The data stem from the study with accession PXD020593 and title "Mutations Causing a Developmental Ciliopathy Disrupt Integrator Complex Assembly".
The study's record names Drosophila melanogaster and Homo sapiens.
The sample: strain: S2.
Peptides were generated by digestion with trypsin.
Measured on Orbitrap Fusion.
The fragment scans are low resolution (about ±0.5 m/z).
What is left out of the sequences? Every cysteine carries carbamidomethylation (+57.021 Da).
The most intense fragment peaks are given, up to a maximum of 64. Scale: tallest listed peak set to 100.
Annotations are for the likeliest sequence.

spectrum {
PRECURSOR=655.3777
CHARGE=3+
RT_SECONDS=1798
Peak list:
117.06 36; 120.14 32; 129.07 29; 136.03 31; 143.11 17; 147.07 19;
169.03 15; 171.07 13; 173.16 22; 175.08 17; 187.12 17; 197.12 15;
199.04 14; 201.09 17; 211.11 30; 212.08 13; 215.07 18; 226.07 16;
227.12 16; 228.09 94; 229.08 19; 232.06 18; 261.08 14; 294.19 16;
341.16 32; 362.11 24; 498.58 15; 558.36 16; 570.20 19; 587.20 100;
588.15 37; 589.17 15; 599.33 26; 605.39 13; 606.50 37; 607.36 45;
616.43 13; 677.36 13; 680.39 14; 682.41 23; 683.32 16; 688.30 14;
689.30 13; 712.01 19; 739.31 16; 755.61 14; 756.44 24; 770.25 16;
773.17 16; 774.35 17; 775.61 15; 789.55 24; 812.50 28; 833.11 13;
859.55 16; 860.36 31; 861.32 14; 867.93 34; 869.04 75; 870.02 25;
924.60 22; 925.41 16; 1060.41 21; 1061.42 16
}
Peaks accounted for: y1 (147.07), y2 (261.08), y3 (362.11), y5 (587.20), y5²⁺ (294.19), y8 (860.36), y10 (1060.41), y11²⁺ (599.33), y15²⁺ (812.50), y16²⁺ (869.04), b2 (228.09), b3 (341.16), y1-H2O (129.07), y5-NH3 (570.20), b13-H2O²⁺ (680.39), y5+i (588.15), y8+i (861.32), y10+i (1061.42)
Possible peptides:
#1 VQLLSLLHSLSSVPQTNK (confident, 99%)
PTMs: none
Calculated mass: 1963.1102 Da
Precursor mass error: +0.5 ppm
Bonds covered: 9 of 17
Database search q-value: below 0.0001
Source protein: Mediator of RNA polymerase II transcription subunit 23 (MED23, Q9W1X7)
Protein positions: 624-641
Taxon: Drosophila melanogaster
Precursor neutral mass: 1963.111 Da
Stretches of unproven order: V1-Q2, L4-L7, S9-L10, S11-V13, P14-Q15